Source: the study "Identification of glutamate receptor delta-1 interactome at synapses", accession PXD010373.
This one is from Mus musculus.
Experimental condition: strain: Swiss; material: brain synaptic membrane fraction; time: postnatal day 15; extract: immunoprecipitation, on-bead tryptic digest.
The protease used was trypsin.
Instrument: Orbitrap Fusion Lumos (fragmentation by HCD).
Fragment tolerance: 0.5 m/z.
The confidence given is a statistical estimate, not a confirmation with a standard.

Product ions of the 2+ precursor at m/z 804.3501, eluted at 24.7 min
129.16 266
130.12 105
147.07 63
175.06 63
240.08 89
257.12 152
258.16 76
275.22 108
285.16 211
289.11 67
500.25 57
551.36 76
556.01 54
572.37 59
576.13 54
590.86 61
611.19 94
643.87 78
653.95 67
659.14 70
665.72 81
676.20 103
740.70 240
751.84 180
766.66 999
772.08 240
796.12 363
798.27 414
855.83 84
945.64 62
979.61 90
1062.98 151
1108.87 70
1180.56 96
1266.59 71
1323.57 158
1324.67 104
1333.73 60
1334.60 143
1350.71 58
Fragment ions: {"y1 +R": 175.06, "y3 +GG": 289.11, "y12": 1266.59, "y13 +G": 1323.57, "b2 +HF": 285.16, "b6": 659.14, "a2": 257.12, "y13 iso1": 1324.67}
Assignment: HFGSTESITDEDGGR (90%)
Modifications: none
Calculated monoisotopic mass: 1606.6859 Da
Explained intensity: 16%
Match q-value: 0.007